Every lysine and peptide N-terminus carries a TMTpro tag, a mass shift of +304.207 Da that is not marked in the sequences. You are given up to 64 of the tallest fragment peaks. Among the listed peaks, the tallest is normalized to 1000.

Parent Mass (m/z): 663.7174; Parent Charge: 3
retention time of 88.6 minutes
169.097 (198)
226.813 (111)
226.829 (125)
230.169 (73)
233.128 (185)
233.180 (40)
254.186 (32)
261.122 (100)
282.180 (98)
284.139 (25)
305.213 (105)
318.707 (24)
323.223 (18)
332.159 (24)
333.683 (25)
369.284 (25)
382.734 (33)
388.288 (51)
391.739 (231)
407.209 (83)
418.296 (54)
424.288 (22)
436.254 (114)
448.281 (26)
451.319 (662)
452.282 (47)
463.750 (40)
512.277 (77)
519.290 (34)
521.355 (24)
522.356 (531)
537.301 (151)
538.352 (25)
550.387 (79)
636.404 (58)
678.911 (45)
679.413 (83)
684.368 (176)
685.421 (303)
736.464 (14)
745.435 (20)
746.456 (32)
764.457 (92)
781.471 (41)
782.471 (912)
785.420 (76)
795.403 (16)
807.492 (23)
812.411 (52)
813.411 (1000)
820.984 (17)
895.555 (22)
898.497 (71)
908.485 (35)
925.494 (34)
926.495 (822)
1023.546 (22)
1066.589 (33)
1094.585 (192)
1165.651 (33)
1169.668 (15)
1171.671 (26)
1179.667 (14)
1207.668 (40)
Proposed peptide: MTFELPALPYAK
Confidence in the match: 0.99
Lower-ranked matches: none
Calculated mass: 1988.1302 Da | Precursor mass error: +0.1 ppm | Cleavages seen: 11 of 11 | Protein: Superoxide dismutase (B9G79_07175, A0A1Z3N7C8) | Observed mass: 1988.130 Da | Order taken from the database: none
Assignments: int(PA) 169.097; int(PY-28) 233.128; int(PY) 261.122; int(LPA) 282.180; intact tag 305.213; int(PYA) 332.159; y4^2 391.739; b1 436.254; y5^2 448.281; y1 451.319; b2-18 519.290; y2 522.356; b2 537.301; b3 684.368; y3 685.421; y4-18 764.457; y4 782.471; a4 785.420; b4-18 795.403; b4 813.411; y5 895.555; a5 898.497; b5-18 908.485; b5 926.495; b6 1023.546; a7 1066.589; b7 1094.585; a8 1179.667; b8 1207.668

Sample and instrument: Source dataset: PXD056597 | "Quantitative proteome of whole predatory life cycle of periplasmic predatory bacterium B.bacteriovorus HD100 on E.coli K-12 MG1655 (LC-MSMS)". Sample: Bdellovibrio bacteriovorus HD100. Sample conditions: strain: HD100 and K-12 MG1655; material: cell pellet; genotype: wild type; medium: Ca/HEPES buffer. Enzyme used for proteolysis: trypsin. Which instrument? Orbitrap Fusion Lumos.